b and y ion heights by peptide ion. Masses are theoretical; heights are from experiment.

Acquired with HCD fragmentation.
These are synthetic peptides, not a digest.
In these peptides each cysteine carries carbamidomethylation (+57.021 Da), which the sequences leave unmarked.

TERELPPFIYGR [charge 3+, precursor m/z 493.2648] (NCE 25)
175.119 54 y_1
231.098 9 b_2
232.140 89 y_2
254.648 91 y_4 2+
315.166 123 b_5 2+
363.693 966 b_6 2+
376.708 149 y_6 2+
387.199 13 b_3
395.204 613 y_3
412.219 565 b_7 2+
425.235 723 y_7 2+
481.777 14 y_8 2+
485.753 182 b_8 2+
508.288 721 y_4
516.241 101 b_4
542.295 60 b_9 2+
624.348 25 y_10 2+
629.325 999 b_5
655.356 506 y_5
726.378 67 b_6
752.409 874 y_6
849.462 72 y_7
970.499 283 b_8
1083.583 17 b_9

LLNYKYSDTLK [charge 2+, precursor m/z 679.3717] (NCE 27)
147.113 267 y_1
227.175 306 b_2
260.197 86 y_2
341.218 359 b_3
361.245 311 y_3
427.735 27 y_7 2+
504.282 96 b_4
509.266 62 y_8 2+
549.777 25 b_9 2+
563.304 152 y_5
566.288 999 y_9 2+
606.319 13 b_10 2+
622.830 507 y_10 2+
632.377 47 b_5
726.367 524 y_6
795.440 52 b_6
854.462 418 y_7
882.472 21 b_7
997.499 185 b_8
1017.525 329 y_8
1098.547 104 b_9
1131.568 497 y_9
1211.631 112 b_10
1244.652 24 y_10

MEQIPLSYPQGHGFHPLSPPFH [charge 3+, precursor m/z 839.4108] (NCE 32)
156.077 242 y_1
261.090 363 b_2
303.145 38 y_2
389.149 999 b_3
400.198 157 y_3
497.251 901 y_4
502.233 86 b_4
584.283 195 y_5
777.884 292 y_14 2+
794.420 257 y_7
859.415 96 y_15 2+
902.931 95 y_16 2+
931.478 54 y_8
1008.000 397 y_18 2+
1059.518 35 b_9
1135.568 64 y_10
1272.627 46 y_11
1329.649 38 y_12
1554.760 173 y_14

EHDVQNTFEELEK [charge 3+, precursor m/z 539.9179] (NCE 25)
147.113 121 y_1
267.109 81 b_2
276.155 80 y_2
305.135 89 b_5 2+
324.166 17 y_5 2+
362.156 104 b_6 2+
382.136 72 b_3
389.239 101 y_3
397.700 157 y_6 2+
412.680 284 b_7 2+
448.224 75 y_7 2+
481.204 227 b_4
486.215 6 b_8 2+
505.245 18 y_8 2+
518.282 235 y_4
550.736 11 b_9 2+
609.263 300 b_5
615.257 9 b_10 2+
647.325 850 y_5
723.306 262 b_6
794.393 999 y_6
824.353 128 b_7
895.441 197 y_7
971.422 10 b_8
1009.484 140 y_8
1229.507 12 b_10

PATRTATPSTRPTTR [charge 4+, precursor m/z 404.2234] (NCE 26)
169.097 16 b_2
299.669 36 b_6 2+
305.838 84 y_8 3+
350.193 60 b_7 2+
409.728 38 y_7 2+
458.254 272 y_8 2+
474.267 20 y_4
482.599 277 y_13 3+
506.278 999 y_14 3+
508.778 28 y_9 2+
544.296 20 y_10 2+
699.378 28 b_7

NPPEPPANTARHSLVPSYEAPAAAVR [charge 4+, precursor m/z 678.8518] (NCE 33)
175.119 61 y_1
212.103 126 b_2
274.187 14 y_2
292.679 420 y_6 2+
309.156 29 b_3
328.198 47 y_7 2+
345.224 38 y_3
416.262 112 y_4
438.198 64 b_4
457.225 14 b_13 3+
474.251 12 y_9 2+
487.299 173 y_5
494.920 8 b_14 3+
523.279 77 y_15 3+
527.943 16 b_15 3+
566.293 146 y_11 2+
584.352 999 y_6
615.828 10 y_12 2+
655.389 305 y_7
672.370 17 y_13 2+
685.334 90 b_13 2+
741.876 93 b_14 2+
759.070 96 y_22 3+
784.431 194 y_8
791.410 174 b_15 2+
883.453 24 b_17 2+
947.495 82 y_9
948.508 40 y_18 2+
1029.506 22 b_19 2+
1034.526 73 y_10
1131.579 103 y_11
1138.101 12 y_22 2+
1581.813 13 b_15

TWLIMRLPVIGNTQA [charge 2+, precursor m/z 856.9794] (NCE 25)
218.114 255 y_2
288.134 428 b_2
319.161 240 y_3
401.218 319 b_3
433.204 59 y_4
490.226 379 y_5
514.302 106 b_4
555.828 28 b_9 2+
603.310 413 y_6
612.370 28 b_10 2+
645.343 39 b_5
697.902 35 b_12 2+
702.378 28 y_7
713.416 23 y_13 2+
748.426 316 b_13 2+
799.431 589 y_8
801.444 342 b_6
806.456 24 y_14 2+
812.456 221 b_14 2+
912.515 137 y_9
914.528 786 b_7
1011.581 39 b_8
1068.616 113 y_10
1110.649 603 b_9
1199.656 198 y_11
1223.733 999 b_10
1280.755 143 b_11
1312.741 123 y_12
1394.798 189 b_12
1425.825 140 y_13
1495.845 202 b_13

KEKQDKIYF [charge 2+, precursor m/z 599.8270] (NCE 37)
166.086 444 y_1
258.145 180 b_2
315.166 37 b_5 2+
329.150 999 y_2
379.214 209 b_6 2+
386.240 132 b_3
435.756 312 b_7 2+
514.298 78 b_4
517.287 317 b_8 2+
570.329 60 y_4
629.325 581 b_5
685.356 72 y_5
757.420 678 b_6
870.504 525 b_7
941.509 171 y_7
1070.552 52 y_8